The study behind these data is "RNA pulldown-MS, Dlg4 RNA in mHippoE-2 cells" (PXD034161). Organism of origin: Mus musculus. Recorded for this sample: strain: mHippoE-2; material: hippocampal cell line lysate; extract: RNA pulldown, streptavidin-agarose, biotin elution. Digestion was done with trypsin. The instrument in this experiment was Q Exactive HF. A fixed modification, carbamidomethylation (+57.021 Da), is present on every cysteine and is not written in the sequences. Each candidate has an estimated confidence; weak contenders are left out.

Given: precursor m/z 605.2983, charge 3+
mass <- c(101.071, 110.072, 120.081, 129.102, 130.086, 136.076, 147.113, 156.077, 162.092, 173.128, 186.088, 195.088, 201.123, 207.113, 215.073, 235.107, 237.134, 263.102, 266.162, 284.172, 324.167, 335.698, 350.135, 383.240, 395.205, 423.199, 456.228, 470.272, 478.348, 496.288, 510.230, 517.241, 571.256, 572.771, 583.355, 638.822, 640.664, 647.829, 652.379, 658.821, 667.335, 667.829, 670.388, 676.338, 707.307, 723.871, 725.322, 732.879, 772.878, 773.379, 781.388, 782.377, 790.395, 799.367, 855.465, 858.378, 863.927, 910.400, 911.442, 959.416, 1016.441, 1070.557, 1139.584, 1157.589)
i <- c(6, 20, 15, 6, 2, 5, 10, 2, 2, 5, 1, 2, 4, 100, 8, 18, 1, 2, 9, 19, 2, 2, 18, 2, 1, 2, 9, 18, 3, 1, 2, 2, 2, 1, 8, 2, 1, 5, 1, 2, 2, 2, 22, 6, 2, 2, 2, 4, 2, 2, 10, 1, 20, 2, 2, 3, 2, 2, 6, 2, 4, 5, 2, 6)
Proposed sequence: SFDLGHSGGTGQSISVHK [high]
Mods: none; Monoisotopic mass: 1812.8755 Da; Mass error: -1.3 ppm; Bonds covered: 16 of 17; From protein: Cytospin-B (Specc1, Q5SXY1); Position in protein: 826-843; Organism: Mus musculus; Order not fixed by the main ion series: none
Assignments:
147.113: y1
284.172: y2
383.240: y3
470.272: y4
583.355: y5
670.388: y6
335.698: y6++
855.465: y8
1070.557: y11
1157.589: y12
647.829: y13++
676.338: y14++
732.879: y15++
790.395: y16++
863.927: y17++
235.107: b2
350.135: b3
858.378: b9
959.416: b10
1016.441: b11
129.102: y1-H2O
130.086: y1-NH3
266.162: y2-H2O
652.379: y6-H2O
1139.584: y12-H2O
638.822: y13-H2O++
667.335: y14-H2O++
667.829: y14-NH3++
723.871: y15-H2O++
781.388: y16-H2O++
207.113: a2
173.128: int SI-CO
186.088: int GQ
195.088: int GH
201.123: int SI
237.134: int VH
263.102: int FD
324.167: int SVH
395.205: int LGHS
423.199: int DLGH
101.071: immonium Q
110.072: immonium H
120.081: immonium F